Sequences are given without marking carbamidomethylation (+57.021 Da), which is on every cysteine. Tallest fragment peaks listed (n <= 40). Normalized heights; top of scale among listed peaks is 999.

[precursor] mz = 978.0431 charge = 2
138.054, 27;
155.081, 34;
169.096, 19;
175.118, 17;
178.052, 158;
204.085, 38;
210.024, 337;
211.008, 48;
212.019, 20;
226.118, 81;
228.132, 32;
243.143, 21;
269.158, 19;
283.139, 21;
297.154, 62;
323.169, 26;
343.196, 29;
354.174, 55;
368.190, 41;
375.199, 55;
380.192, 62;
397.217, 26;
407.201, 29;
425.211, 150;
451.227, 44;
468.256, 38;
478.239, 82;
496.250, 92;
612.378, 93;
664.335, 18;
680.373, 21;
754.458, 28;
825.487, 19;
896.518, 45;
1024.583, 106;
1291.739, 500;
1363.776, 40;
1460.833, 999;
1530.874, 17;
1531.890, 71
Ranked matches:
1) AGPAGAAPAPGLGAAAAAPGALVR | 0.99
Calculated monoisotopic mass: 1954.0748 Da | Precursor error: -1.6 ppm | Backbone bonds with an ion: 12 of 23 | Taxon: Homo sapiens | Measured neutral mass: 1954.072 Da
Fragment assignments:
1291.739 → y15
425.211 → b6
1024.583 → y12
612.378 → y6
496.250 → b7
478.239 → b7-H2O
226.118 → b3
297.154 → b4
354.174 → b5
896.518 → y10
368.190 → int. PAGAA
468.256 → a7
228.132 → int. GLG
407.201 → b6-H2O
754.458 → y8
323.169 → int. PAPG
397.217 → a6
283.139 → int. GPAG
269.158 → a4
825.487 → y9
664.335 → b9
175.118 → y1
1530.874 → y18

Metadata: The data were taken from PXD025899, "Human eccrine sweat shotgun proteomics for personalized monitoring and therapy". Source organism: Homo sapiens. The sample: material: eccrine sweat; clinical group: healthy. The proteins were cleaved with trypsin. Acquired on Q Exactive Plus. Fragment m/z values are singly charged equivalents where a charge could be assigned, and as recorded otherwise.